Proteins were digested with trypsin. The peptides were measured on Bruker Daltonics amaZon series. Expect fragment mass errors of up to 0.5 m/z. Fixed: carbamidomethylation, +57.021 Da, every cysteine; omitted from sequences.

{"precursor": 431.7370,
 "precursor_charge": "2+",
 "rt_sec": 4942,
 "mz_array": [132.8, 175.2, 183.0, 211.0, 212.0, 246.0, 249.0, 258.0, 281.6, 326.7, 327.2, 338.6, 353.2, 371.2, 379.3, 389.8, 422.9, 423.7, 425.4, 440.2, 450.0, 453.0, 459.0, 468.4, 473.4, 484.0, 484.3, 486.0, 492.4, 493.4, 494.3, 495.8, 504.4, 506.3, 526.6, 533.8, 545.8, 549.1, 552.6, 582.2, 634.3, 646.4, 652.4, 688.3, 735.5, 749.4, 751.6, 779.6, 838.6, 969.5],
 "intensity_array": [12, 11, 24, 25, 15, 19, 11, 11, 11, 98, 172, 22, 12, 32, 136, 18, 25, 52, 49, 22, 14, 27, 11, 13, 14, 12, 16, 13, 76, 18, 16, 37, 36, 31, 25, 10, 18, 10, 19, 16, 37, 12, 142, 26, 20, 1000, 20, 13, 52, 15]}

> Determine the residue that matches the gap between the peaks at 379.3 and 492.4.
The match is leucine or isoleucine (L/I): gap 113.1, residue mass 113.1.

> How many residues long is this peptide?
Its length is 7 residues.

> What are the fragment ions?
749.4	y6
327.2	y5++
652.4	y5
379.3	y3
492.4	y4
634.3	y5-H2O
371.2	b3
688.3	b6
422.9	parent-H2O++
493.4	y4 isotope

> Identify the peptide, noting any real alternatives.
LPCIGFR
Est. probability: 0.99

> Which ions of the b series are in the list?
b3 and b6.

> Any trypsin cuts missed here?
Missed cleavages: none.

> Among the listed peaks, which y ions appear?
y3, y4, y5 and y6.